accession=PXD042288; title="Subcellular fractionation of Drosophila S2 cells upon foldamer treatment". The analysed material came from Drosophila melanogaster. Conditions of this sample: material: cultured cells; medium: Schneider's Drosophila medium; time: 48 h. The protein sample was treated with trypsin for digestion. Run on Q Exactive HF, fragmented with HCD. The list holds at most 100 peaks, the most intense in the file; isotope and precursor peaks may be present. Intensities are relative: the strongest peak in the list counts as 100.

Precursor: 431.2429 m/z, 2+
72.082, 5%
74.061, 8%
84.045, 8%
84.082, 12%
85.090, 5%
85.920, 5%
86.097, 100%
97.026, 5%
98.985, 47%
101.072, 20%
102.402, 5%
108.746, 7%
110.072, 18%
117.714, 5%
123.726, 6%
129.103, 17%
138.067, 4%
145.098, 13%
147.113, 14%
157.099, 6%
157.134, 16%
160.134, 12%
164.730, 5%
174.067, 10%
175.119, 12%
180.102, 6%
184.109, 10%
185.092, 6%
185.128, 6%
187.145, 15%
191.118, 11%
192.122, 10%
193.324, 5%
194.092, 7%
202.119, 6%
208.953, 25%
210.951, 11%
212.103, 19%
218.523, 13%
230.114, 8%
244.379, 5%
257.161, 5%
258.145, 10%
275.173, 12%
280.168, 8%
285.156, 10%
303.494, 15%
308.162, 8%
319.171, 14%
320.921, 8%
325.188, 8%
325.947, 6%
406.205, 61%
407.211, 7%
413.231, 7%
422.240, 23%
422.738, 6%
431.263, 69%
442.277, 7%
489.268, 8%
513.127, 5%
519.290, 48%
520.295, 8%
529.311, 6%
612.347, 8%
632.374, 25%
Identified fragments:
74.061	immonium T
84.045	immonium Q-NH3
86.097	immonium L/I
101.072	a1+
175.119	y1+
202.119	a2+
212.103	b2-H2O+
230.114	b2+
258.145	internal-LSG
319.171	y3+
325.188	b3-H2O+
406.205	y4+
407.211	y4+ 13C
422.240	prec-H2O++
422.738	prec-H2O++ 13C
519.290	y5+
520.295	y5+ 13C
632.374	y6+
Best match: QTILSGSR (prob. 99%)
Molecular formula: C35H64N12O13
Calculated monoisotopic mass: 860.4716 Da
Matched intensity: 42%
Bond coverage: 5 of 7
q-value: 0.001
Protein match: Phospholipase A2 activating protein homolog (Plap, Q9GUB1)
Organism: Drosophila melanogaster
Precursor neutral mass: 860.471 Da
Order taken from the database: Q1-T2, G6-S7